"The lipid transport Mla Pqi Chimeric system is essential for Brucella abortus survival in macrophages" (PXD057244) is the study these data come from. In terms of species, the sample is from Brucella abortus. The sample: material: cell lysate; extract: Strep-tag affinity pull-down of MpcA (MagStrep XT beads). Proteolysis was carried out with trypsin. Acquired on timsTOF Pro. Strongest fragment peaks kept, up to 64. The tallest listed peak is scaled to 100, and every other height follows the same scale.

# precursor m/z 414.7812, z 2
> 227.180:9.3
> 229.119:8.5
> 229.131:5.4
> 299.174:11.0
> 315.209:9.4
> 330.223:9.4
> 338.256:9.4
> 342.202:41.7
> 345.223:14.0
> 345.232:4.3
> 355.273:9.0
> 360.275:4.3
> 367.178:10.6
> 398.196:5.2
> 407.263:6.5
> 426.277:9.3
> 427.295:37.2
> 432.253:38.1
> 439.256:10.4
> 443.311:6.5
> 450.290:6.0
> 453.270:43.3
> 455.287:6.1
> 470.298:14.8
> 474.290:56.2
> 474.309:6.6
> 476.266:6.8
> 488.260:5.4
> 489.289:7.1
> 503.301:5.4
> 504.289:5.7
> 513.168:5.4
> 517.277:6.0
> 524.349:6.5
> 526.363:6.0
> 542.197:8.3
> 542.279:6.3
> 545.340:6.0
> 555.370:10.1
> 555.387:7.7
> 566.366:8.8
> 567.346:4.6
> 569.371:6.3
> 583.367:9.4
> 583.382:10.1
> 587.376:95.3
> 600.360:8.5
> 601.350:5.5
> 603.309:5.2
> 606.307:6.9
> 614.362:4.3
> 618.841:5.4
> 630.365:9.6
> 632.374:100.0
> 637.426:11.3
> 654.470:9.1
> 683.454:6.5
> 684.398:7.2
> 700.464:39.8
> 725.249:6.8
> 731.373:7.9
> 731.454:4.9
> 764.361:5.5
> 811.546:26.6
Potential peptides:
* KIIDLVK, probability 95%
Modifications: none; Molecular formula: C39H73N9O10; Monoisotopic mass: 827.5480 Da; Mass error: -0.2 ppm; Explained intensity: 37%; Cleavages seen: 5 of 6; Order not shown by the fragments: V6-K7
Interpreted peaks: 587.376 (y5) | 474.290 (y4) | 453.270 (b4-NH3) | 342.202 (internal IID) | 700.464 (y6) | 470.298 (b4) | 583.382 (b5) | 355.273 (b3) | 555.387 (a5) | 569.371 (y5-H2O) | 455.287 (internal IIDL)